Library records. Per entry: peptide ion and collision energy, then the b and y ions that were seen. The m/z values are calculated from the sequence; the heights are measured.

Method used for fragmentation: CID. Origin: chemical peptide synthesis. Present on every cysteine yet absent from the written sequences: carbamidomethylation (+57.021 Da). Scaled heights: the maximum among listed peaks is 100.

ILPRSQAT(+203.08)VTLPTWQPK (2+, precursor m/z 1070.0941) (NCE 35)
<pre>
372.224 4 y3
480.329 5 b4
558.303 8 y4
567.361 2 b5
659.351 3 y5
695.420 8 b6
740.922 3 b12^2
756.404 97 y6
766.457 7 b7
830.433 1 y13^2
869.488 12 y7
884.486 1 b14^2
948.515 3 b15^2
957.010 18 y15^2
970.536 24 y8
997.041 8 b16^2
1013.552 9 y16^2
1169.652 9 b9
1270.700 9 b10
1373.731 3 y10
1383.784 100 b11
1480.837 3 b12
1581.885 14 b13
1659.859 3 y13
1767.964 29 b14
1896.023 81 b15
1913.013 1 y15
</pre>

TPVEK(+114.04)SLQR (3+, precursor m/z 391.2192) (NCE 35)
<pre>
175.119 18 y1
199.108 22 b2
208.634 7 y3^2
252.150 7 y4^2
298.176 16 b3
303.178 100 y2
335.182 47 b5^2
373.219 37 y5^2
378.698 48 b6^2
416.262 61 y3
427.219 24 b4
435.240 31 b7^2
437.741 16 y6^2
487.275 76 y7^2
499.269 14 b8^2
503.294 52 y4
535.801 67 y8^2
669.357 7 b5
745.432 3 y5
756.389 2 b6
874.474 1 y6
</pre>

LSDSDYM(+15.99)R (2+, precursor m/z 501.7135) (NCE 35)
<pre>
175.119 3 y1
201.123 25 b2
316.150 8 b3
322.154 4 y2
401.655 8 y6^2
403.182 6 b4
445.171 7 y7^2
485.218 20 y3
518.209 9 b5
600.245 17 y4
681.273 1 b6
687.277 33 y5
802.304 100 y6
828.308 3 b7
889.336 33 y7
</pre>

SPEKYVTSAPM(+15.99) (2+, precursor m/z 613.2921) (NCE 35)
<pre>
263.106 71 y2
314.135 2 b3
334.143 14 y3
421.175 7 y4
442.230 4 b4
522.223 26 y5
530.769 4 b10^2
569.776 3 y10^2
605.293 5 b5
621.291 1 y6
704.361 35 b6
784.355 5 y7
805.409 19 b7
892.441 19 b8
912.450 2 y8
963.478 100 b9
</pre>

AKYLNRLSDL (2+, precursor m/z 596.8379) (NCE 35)
<pre>
200.139 11 b2
247.129 4 y2
302.177 1 y5^2
334.161 2 y3
363.203 11 b3
373.719 1 b6^2
415.740 2 y7^2
430.261 6 b7^2
447.245 3 y4
473.777 18 b8^2
476.287 8 b4
497.272 3 y8^2
531.291 59 b9^2
561.319 27 y9^2
603.346 4 y5
717.389 32 y6
746.431 10 b6
830.473 42 y7
859.515 12 b7
946.547 6 b8
993.536 100 y8
1061.574 1 b9
</pre>

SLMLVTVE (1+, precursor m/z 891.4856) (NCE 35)
<pre>
332.164 8 b3
445.248 20 b4
544.316 60 b5
560.329 8 y5
645.364 44 b6
691.370 8 y6
744.432 100 b7
</pre>

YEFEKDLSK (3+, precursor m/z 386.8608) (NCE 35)
<pre>
147.113 4 y1
231.632 1 y4^2
234.145 3 y2
293.113 17 b2
295.679 2 y5^2
347.229 6 y3
360.200 2 y6^2
406.677 2 b6^2
433.735 100 y7^2
440.182 1 b3
462.256 6 y4
463.219 2 b7^2
498.256 33 y8^2
569.224 1 b4
590.351 3 y5
</pre>